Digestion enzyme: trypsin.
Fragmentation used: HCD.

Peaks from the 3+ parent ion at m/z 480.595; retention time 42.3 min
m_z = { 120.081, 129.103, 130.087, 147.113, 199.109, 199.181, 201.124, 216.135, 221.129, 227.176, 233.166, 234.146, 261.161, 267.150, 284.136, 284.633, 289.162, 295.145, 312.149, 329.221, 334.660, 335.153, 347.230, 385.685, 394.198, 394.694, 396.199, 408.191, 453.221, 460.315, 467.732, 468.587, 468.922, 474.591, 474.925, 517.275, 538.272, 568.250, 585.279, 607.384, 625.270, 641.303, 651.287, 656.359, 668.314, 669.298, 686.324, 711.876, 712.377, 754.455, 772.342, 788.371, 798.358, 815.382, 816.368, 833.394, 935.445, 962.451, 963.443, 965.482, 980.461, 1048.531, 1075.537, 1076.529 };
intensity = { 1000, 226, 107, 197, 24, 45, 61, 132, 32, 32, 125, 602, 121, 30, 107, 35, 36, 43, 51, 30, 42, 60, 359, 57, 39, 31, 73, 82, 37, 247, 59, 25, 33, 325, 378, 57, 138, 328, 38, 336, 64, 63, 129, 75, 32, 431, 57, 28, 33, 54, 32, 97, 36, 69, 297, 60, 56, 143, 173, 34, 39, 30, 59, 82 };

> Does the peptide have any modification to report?
No modification to report.

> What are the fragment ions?
120.081 Imm-F, 129.103 y1-H2O+, 130.087 y1-NH3+, 147.113 y1+, 199.181 int(II-CO), 201.124 int(IS), 216.135 y2-H2O+, 227.176 int(II), 233.166 int(FI-CO), 234.146 y2+, 261.161 int(FI), 267.150 int(FF-CO), 284.136 b6-H2O++, 295.145 int(FF), 329.221 y3-H2O+, 334.660 b7-H2O++, 335.153 b7-NH3++, 347.230 y3+, 396.199 b4-NH3+, 408.191 b8-H2O++, 453.221 b5-NH3+, 460.315 y4+, 474.591 parent-H2O+++, 474.925 parent-H2O+++ M+1, 538.272 b10-H2O++, 568.250 b6-NH3+, 585.279 b6+, 607.384 y5+, 656.359 y12++, 668.314 b7-H2O+, 669.298 b7-NH3+, 686.324 b7+, 754.455 y6+, 815.382 b8-H2O+, 816.368 b8-NH3+, 833.394 b8+, 962.451 b9-H2O+, 963.443 b9-NH3+, 980.461 b9+, 1075.537 b10-H2O+, 1076.529 b10-NH3+

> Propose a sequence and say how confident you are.
QGARGDTFFIISK
How sure: confident, 99%
Next best: none found